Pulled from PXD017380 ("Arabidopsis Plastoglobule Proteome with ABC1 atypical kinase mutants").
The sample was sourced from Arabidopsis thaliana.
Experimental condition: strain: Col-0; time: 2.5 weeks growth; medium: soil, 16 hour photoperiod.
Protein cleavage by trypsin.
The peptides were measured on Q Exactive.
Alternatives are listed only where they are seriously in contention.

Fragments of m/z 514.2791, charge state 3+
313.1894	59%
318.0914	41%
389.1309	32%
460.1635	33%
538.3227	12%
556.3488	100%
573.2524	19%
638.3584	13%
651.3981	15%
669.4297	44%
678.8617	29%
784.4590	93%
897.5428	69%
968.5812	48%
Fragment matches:
  556.3488 y5
  669.4297 y6 +L
  784.4590 y7 +D
  897.5428 y8 +L
  968.5812 y9 +A
  678.8617 y13(2+)
  573.2524 b6
  313.1894 int PSK
  318.0914 int DSD
  389.1309 int DSDA
Proposed sequence: AIDSDAALDLPSKPK
Estimated confidence: 0.90
Alternatives: none close
Formula: C67H113N17O24; Theoretical neutral mass: 1539.8144 Da; Error: +0.7 ppm; Intensity explained: 88%; Bond coverage: 6 of 14; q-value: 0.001; Measured neutral mass: 1539.815 Da; Specificity: one end was not made by the enzyme; Order not fixed by the main ion series: A1-I2, D3-A6, P11-K15